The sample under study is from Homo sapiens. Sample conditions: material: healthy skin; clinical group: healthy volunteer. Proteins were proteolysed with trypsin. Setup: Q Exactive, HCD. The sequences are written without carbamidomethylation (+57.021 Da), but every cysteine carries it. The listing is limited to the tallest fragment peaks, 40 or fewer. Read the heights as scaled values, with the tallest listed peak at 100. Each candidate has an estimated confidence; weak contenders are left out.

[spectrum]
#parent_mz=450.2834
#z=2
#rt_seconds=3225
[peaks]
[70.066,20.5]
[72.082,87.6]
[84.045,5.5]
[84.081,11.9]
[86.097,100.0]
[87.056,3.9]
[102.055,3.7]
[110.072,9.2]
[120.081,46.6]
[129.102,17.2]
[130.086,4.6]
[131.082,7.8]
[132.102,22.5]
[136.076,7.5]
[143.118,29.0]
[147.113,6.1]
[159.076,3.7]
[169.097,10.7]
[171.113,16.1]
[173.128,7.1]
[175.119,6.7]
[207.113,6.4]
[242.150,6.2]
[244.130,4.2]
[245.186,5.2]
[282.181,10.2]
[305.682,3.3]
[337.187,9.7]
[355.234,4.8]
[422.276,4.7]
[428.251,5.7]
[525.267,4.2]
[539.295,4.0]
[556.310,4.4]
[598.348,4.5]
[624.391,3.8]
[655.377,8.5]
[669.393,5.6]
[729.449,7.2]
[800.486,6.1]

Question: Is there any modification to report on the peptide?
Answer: Modifications to report: none.

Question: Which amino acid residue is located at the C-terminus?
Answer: L/I, that is, leucine or isoleucine.

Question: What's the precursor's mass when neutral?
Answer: It is 898.552 Da, since (m/z − 1.00728) × 2 gives that value.

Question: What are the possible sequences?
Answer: {"VADKIQLI": 0.95}

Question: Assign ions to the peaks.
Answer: imm(V) 72.082, imm(Q-NH3) 84.045, imm(K-NH3) 84.081, imm(L/I) 86.097, y1 132.102, a2 143.118, b2 171.113, int IQ 242.150, int DK 244.130, y2 245.186, y3-H2O 355.234, int ADKI 428.251, b6 655.377, y6 729.449, y7 800.486

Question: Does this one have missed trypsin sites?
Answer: Yes; the enzyme missed 1, after K4.

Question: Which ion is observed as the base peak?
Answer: The peak at m/z 86.097 is assigned to imm(L/I), which represents the immonium ion of leucine or isoleucine.